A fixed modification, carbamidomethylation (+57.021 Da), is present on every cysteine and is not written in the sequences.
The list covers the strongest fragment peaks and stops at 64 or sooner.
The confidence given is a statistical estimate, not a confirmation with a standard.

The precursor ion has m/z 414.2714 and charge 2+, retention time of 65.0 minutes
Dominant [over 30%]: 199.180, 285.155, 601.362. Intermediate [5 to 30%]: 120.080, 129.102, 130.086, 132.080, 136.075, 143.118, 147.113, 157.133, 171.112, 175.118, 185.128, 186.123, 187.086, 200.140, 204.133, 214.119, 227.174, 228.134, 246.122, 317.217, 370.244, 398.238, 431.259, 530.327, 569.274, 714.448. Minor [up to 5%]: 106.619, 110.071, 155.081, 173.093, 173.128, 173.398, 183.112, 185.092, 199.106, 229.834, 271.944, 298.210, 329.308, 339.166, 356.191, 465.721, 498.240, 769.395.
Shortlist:
1) ILAVNLGK (0.99)
Modified residues: none | Elemental formula: C38H70N10O10 | Precursor mass error: +0.7 ppm | Matched intensity: 80% | Source protein: Dihydroorotate dehydrogenase (quinone), mitochondrial (DASC09_035950, A0AAV5QNY5) | Location: 227-234
Annotated peaks:
147.11,y1
204.13,y2
317.22,y3
431.26,y4
530.33,y5
601.36,y6
714.45,y7
227.17,b2
298.21,b3
129.10,y1-H2O
130.09,y1-NH3
186.12,y2-H2O
199.18,a2
143.12,internal AV-CO
157.13,internal LA-CO
171.11,internal AV
185.13,internal LA
200.14,internal NL-CO
214.12,internal VN
228.13,internal NL
285.16,internal AVN
398.24,internal LAVN

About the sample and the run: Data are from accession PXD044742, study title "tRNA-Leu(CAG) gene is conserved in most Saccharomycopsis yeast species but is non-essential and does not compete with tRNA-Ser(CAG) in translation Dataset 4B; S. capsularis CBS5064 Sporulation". The biological source of the sample is Saccharomycopsis capsularis. Sample conditions: strain: CBS 5064; material: cells; treatment: sporulation conditions; medium: YM agar; time: 24 days at 25 °C. Digested with trypsin. Fragmentation: HCD; instrument: Q Exactive.